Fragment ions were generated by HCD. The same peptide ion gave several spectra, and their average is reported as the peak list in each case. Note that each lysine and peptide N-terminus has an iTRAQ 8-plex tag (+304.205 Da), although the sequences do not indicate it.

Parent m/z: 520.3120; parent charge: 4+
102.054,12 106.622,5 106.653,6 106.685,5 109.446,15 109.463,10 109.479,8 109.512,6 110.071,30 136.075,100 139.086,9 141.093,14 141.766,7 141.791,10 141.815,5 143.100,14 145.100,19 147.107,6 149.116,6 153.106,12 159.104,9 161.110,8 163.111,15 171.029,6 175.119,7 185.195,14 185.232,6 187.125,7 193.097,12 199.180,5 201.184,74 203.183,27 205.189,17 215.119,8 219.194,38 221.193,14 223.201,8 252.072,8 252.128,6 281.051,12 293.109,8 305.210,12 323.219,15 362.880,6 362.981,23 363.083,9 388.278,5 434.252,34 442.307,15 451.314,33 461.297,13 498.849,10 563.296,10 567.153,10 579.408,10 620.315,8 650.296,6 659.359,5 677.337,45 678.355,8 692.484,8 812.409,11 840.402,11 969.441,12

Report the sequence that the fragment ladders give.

Precursor record: m/z 520.3120 | charge 4+ | neutral mass 2077.219 Da.

b ladder (N-terminus first), start = proton (1.007):
b1 434.252: +433.245 = E with the terminal +304.21
b2 563.296: +129.044 = E
b3 620.315: +57.019 = G
b4 677.337: +57.022 = G
b5 840.402: +163.065 = Y
b6 969.441: +129.039 = E
The gap from the last b ion to the whole peptide (MH+, less water) is 1090.77, which corresponds to a gap of unknown composition

Partial sequence: EEGGYE(1090.77 Da).

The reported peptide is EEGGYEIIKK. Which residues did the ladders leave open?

1090.77 Da is IIK(+304.21)K(+304.21), whose residues add up to 1090.769.
Total: 2077.219 Da calculated, 2077.219 Da from the precursor.

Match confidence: 0.99
Peak identities:
102.05 imm. E
136.08 imm. Y
305.21 whole tag
434.25 b1
442.31 y2 2+
451.31 y1
498.85 y3 2+
563.30 b2
620.32 b3
677.34 b4
812.41 a5
840.40 b5
969.44 b6